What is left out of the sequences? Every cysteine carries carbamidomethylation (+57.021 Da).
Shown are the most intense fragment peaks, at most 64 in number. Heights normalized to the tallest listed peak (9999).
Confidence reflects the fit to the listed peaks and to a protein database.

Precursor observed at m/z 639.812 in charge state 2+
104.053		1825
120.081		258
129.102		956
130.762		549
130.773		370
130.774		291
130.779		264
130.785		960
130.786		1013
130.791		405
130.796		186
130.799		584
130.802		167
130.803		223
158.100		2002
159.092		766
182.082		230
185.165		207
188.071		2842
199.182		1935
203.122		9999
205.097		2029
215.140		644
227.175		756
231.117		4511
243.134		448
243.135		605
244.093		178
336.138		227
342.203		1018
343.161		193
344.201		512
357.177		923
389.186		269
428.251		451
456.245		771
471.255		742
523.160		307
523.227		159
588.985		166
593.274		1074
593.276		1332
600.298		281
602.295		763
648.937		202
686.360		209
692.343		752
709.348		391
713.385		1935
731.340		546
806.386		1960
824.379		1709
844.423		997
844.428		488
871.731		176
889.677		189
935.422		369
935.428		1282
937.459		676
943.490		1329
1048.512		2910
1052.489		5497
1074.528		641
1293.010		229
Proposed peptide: MVLENVKEMW
Certainty: 0.99
Calculated mass: 1277.6148 Da
Cleavages seen: 7 of 9
Source protein: Small nuclear ribonucleoprotein Sm D2 (SNRPD2, P62316)
Precursor neutral mass: 1277.609 Da
Order taken from the database: M1-V2, K7-E8
Interpreted peaks:
| m/z | ion |
|---|---|
| 104.053 | immonium M |
| 159.092 | immonium W |
| 203.122 | a2 |
| 205.097 | y1 |
| 215.140 | internal LE-CO |
| 231.117 | b2 |
| 243.134 | internal LE |
| 244.093 | internal EN |
| 336.138 | y2 |
| 342.203 | internal VLE |
| 343.161 | internal ENV |
| 344.201 | b3 |
| 357.177 | internal LEN |
| 389.186 | internal KEM |
| 456.245 | internal VLEN |
| 471.255 | internal ENVK |
| 593.276 | y4 |
| 686.360 | b6 |
| 692.343 | y5 |
| 806.386 | y6 |
| 935.428 | y7 |
| 943.490 | b8 |
| 1048.512 | y8 |
| 1074.528 | b9 |

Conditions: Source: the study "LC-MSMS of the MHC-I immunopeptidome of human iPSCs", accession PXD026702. The sample analysed here came from Homo sapiens. A protease was not used on the sample before the peptides were measured. The instrument used was Q Exactive HF.